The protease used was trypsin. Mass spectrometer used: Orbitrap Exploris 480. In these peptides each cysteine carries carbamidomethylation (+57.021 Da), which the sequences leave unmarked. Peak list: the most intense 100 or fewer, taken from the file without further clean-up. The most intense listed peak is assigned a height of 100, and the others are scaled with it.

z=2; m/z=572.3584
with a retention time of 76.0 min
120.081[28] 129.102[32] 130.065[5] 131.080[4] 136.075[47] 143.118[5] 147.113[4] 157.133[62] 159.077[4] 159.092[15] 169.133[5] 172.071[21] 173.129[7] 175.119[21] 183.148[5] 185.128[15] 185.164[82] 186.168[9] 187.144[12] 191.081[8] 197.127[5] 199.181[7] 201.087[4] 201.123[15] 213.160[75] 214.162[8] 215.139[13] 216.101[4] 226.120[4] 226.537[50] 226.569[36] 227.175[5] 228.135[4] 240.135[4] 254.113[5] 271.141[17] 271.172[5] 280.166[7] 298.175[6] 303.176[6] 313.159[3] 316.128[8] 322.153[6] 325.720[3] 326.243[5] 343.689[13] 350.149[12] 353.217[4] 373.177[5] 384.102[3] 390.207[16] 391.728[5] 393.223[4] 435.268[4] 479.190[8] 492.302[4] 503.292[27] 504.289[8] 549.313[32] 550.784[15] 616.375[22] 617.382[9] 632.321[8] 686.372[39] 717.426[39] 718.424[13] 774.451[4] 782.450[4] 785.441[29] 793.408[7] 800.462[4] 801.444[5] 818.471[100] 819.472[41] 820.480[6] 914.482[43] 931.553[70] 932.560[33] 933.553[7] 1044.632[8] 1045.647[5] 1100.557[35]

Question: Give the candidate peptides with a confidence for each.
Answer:
* VLITTILSQR (prob. 0.99)

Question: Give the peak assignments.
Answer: 175.119 is y1; 185.164 is a2; 186.168 is a2 M+1; 213.160 is b2; 214.162 is b2 M+1; 303.176 is y2; 326.243 is b3; 373.177 is y3-NH3; 390.207 is y3; 503.292 is y4; 616.375 is y5; 617.382 is y5 M+1; 717.426 is y6; 718.424 is y6 M+1; 800.462 is y7-H2O; 801.444 is y7-NH3; 818.471 is y7; 819.472 is y7 M+1; 820.480 is y7 M+2; 931.553 is y8; 932.560 is y8 M+1; 1044.632 is y9
Likely interfering peptide: ALNGVYWEVHGGFLR (3+, m/z 573.30): 185.128 is b2; 435.268 is y3; 549.313 is y5; 686.372 is y6; 785.441 is y7; 914.482 is y8; 1100.557 is y9